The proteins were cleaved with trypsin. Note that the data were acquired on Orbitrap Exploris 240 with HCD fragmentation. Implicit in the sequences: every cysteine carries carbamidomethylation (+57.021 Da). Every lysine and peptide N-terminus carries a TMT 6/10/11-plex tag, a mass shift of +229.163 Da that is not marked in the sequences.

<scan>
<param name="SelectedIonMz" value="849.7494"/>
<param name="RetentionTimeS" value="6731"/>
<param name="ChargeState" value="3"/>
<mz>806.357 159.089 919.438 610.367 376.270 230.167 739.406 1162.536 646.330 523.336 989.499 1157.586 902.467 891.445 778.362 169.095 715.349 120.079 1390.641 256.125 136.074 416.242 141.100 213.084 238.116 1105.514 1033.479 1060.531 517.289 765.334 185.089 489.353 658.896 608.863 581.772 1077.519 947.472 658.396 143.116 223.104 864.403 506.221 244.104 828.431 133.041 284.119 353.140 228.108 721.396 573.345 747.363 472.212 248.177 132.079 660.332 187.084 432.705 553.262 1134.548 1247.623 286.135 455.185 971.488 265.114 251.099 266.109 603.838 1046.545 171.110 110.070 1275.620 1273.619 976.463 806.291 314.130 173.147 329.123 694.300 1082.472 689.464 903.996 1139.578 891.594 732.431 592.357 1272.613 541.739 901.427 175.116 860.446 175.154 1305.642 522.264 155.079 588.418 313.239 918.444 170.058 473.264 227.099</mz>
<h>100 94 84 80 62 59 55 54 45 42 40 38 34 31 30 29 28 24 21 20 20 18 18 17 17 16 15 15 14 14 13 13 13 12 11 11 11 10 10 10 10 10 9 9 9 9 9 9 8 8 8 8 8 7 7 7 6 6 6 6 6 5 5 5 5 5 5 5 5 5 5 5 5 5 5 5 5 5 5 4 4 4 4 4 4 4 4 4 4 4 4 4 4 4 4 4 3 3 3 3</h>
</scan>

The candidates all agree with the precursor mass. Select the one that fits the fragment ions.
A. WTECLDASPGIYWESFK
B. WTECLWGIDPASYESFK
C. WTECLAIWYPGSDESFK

B: WTECLWGIDPASYESFK. The b and y ion matches total 10 for A, 18 for B and 9 for C.

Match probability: 99%
Annotation:
mz,ion
806.357,b4
159.089,immonium W
919.438,b5
610.367,y3
376.270,y1
230.167,cleaved tag
739.406,y4
1162.536,b7
646.330,b3
523.336,y2
989.499,y6
1157.586,y8
902.467,y5
891.445,a5
778.362,a4
169.095,internal-PA
120.079,immonium F
1390.641,b9
256.125,internal-PAS
136.074,immonium Y
416.242,b1
141.100,internal-PA-CO
213.084,internal-DP
238.116,internal-PAS-H2O
1105.514,b6
1060.531,y7
517.289,b2
185.089,internal-DP-CO
1077.519,a6
143.116,internal-GI-CO
223.104,internal-SY-CO
244.104,internal-WG
133.041,immonium C(cam)
284.119,internal-DPA
721.396,y4-H2O
472.212,internal-WGID
1134.548,a7
1247.623,a8
286.135,internal-GID
971.488,y6-H2O
251.099,internal-SY
171.110,internal-GI
1275.620,b8
1273.619,y9 M+1
1139.578,y8-H2O
592.357,y3-H2O
1272.613,y9
901.427,b5-H2O